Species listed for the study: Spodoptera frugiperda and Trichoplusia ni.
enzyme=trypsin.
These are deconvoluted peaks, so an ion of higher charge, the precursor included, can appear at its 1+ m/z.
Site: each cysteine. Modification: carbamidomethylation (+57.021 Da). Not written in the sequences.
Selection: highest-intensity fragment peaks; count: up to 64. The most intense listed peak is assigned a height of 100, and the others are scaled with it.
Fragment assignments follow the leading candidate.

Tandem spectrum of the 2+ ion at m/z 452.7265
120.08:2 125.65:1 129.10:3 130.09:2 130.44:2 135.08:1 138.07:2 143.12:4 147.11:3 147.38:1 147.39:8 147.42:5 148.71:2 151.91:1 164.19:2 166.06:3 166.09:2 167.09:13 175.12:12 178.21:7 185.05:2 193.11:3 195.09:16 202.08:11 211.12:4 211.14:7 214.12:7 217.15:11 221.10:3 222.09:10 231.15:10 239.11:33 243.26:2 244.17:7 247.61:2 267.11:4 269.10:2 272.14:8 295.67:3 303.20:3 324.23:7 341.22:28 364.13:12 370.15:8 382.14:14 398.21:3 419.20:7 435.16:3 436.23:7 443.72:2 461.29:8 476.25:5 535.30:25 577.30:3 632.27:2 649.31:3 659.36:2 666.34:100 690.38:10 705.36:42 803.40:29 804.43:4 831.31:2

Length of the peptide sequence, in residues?
The peptide is 7 residues long.

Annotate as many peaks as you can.
175.12 y1 +R
436.23 y3 +FN
535.30 y4 +V
666.34 y5 +M
803.40 y6 +H
239.11 b2 +TH
370.15 b3 +M
272.14 y2-17
419.20 y3-17
649.31 y5-17
221.10 b2-18
211.12 a2
443.72 prec-18^2
120.08 imm F

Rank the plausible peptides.
THMVFNR [0.99]

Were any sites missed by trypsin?
No.